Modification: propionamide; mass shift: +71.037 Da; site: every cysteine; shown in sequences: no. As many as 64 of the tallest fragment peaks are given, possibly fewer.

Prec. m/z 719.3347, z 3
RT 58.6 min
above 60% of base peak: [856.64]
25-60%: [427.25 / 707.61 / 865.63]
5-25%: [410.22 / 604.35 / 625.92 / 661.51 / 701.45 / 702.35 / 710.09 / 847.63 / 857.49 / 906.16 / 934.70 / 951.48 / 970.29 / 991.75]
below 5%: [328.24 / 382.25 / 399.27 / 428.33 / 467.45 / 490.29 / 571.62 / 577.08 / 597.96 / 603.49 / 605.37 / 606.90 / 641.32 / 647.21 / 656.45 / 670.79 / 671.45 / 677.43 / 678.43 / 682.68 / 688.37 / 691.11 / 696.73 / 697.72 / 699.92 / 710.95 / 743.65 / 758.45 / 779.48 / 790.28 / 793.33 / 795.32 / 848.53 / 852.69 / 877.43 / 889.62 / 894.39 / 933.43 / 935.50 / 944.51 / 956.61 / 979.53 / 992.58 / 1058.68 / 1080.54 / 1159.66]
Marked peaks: [(490.29, "y4"), (678.43, "y6"), (793.33, "y7"), (894.39, "y8"), (951.48, "y9"), (606.90, "y11++"), (656.45, "y12++"), (699.92, "y13++"), (865.63, "y16++"), (328.24, "b4"), (427.25, "b5"), (671.45, "b7"), (758.45, "b8"), (944.51, "b10"), (1058.68, "b11"), (933.43, "y9-H2O"), (856.64, "y16-H2O++"), (906.16, "y17-H2O++"), (428.33, "b5 M+1")]
Peptide matches: {"AGAQVPFSSVNFGTDTSEEGR": 0.99}
Modified residues: none
Molecular formula: C91H138N26O35
Calculated mass: 2154.9818 Da
Error: +0.2 ppm
Matched intensity: 50%
Backbone bonds with an ion: 12 of 20
Measured neutral mass: 2154.982 Da

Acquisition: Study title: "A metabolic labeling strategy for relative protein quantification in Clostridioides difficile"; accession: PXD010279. The biological material was derived from Clostridioides difficile 630. Conditions of this sample: strain: 630Δerm; material: cells; extract: cytosolic protein fraction; medium: brain heart infusion (BHI) complex medium; time: late exponential phase; internal standard: 15N-labelled cells grown on 15N-CDCM. The protein sample was treated with trypsin for digestion. Acquisition details: instrument LTQ Orbitrap Velos, fragmentation CID. Fragment tolerance: 0.5 m/z.